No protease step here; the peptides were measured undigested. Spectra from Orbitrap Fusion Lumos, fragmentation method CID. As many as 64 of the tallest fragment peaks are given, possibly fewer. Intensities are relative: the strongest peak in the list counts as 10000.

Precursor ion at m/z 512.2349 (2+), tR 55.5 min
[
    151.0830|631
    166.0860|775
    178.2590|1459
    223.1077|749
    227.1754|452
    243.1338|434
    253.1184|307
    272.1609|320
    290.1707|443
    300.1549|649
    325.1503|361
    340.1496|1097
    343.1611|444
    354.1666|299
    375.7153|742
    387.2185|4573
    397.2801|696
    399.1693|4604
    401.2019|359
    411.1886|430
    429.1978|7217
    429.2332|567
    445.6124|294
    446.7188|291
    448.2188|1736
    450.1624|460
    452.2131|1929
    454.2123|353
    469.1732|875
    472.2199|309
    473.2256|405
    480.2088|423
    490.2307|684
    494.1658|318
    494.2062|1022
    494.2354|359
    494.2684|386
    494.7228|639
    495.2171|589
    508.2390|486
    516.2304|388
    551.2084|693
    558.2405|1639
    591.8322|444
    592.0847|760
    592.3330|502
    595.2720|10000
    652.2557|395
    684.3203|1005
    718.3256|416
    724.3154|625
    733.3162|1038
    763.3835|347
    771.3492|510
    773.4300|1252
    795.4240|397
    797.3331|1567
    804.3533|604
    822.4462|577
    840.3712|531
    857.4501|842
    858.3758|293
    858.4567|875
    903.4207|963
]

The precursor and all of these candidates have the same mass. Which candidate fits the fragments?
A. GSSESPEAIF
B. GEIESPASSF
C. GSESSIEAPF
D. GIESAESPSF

Answer: B

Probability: 0.99
Identified fragments: [(166.0860, "y1"), (253.1184, "y2"), (272.1609, "a3"), (300.1549, "b3"), (340.1496, "y3"), (343.1611, "internal-SPAS"), (401.2019, "a4"), (411.1886, "y4"), (429.1978, "b4"), (490.2307, "y5-H2O"), (508.2390, "y5"), (516.2304, "b5"), (595.2720, "y6"), (684.3203, "b7"), (724.3154, "y7"), (771.3492, "b8"), (840.3712, "b9-H2O"), (858.3758, "b9")]